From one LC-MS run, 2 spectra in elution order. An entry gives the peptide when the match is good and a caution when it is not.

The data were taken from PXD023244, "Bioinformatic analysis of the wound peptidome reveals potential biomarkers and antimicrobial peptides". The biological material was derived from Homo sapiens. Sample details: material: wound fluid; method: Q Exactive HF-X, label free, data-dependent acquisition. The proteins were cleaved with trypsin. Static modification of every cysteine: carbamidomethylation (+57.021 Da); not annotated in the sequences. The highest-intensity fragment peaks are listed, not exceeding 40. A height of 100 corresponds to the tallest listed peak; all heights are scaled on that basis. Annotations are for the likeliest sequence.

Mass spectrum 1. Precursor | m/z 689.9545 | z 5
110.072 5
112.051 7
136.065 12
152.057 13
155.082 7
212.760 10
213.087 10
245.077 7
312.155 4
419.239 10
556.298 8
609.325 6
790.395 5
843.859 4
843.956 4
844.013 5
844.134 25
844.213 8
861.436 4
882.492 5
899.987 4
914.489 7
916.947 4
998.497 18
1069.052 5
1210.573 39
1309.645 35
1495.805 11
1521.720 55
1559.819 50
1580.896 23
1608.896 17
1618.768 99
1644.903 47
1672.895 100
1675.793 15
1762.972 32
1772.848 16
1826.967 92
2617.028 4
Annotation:
ion	m/z
H immonium	110.072
internal PG	155.082
internal PD	213.087
internal PDV	312.155
y3	419.239
y4	556.298
y6	790.395
y7	861.436
y8	998.497
y10	1210.573
y11	1309.645
y13	1521.720
b14	1559.819
y14	1618.768
a15	1644.903
b15	1672.895
y15	1675.793
y16	1772.848
b17	1826.967
Best hit: MNFRP(ox)GVLSSRQLGLPGPPDVPDHAAYHPFR as its M+1 isotope (45%) / M(ox)NFRPGVLSSRQLGLPGPPDVPDHAAYHPFR as its M+1 isotope (40%)
Same sequence; the site is what is uncertain.
Protein's organism: Homo sapiens
Neutral mass: 3444.736 Da (M+1 peak)

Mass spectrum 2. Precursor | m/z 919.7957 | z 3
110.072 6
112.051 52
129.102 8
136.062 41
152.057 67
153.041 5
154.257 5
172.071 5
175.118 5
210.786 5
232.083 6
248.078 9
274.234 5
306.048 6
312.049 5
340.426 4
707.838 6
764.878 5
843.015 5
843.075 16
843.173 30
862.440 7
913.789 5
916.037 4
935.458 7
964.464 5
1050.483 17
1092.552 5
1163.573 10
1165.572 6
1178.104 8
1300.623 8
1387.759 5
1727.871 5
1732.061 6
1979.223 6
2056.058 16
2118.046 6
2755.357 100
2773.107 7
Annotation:
ion	m/z
H immonium	110.072
b2	172.071
y1	175.118
y12^2	707.838
y7	935.458
y8	1050.483
y19^2	1092.552
y9	1163.573
y10	1300.623
y18	2056.058
precursor	2755.357
Best hit: GNTEGLQKSLAELGGHLDQQVEEFR as its M+2 isotope (90%)
Mods: none
Elemental formula: C117H187N35O42
Protein's organism: Homo sapiens
Neutral mass: 2756.365 Da (M+2 peak)